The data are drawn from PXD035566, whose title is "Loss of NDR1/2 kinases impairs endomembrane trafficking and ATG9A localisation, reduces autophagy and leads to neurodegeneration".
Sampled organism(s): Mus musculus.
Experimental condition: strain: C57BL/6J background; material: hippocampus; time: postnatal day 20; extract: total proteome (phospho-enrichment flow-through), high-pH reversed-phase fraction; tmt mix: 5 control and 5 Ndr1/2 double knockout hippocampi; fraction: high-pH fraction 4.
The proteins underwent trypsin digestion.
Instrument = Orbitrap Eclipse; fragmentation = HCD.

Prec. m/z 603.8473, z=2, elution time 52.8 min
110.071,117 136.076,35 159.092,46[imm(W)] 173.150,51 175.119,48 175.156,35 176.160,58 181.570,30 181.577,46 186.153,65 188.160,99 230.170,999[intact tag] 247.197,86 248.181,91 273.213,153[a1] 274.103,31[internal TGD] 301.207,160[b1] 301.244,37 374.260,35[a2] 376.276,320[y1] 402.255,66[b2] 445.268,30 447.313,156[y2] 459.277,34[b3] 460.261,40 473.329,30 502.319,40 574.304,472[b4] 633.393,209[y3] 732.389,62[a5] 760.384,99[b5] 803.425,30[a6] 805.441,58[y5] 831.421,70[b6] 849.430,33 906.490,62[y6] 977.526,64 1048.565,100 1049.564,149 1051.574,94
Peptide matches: {"(+229.16)-ATGDWAK(+229.16)": "99%"}
Elemental formula: C49[13C]8H89N11[15N]2O15; Theoretical neutral mass: 1205.6810 Da; Error: -0.8 ppm; Bonds covered: 6 of 6; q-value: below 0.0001; Source protein: Adhesion G protein-coupled receptor B1 (Adgrb1, Q3UHD1); Neutral mass: 1205.680 Da; Residues whose order the peaks leave open: none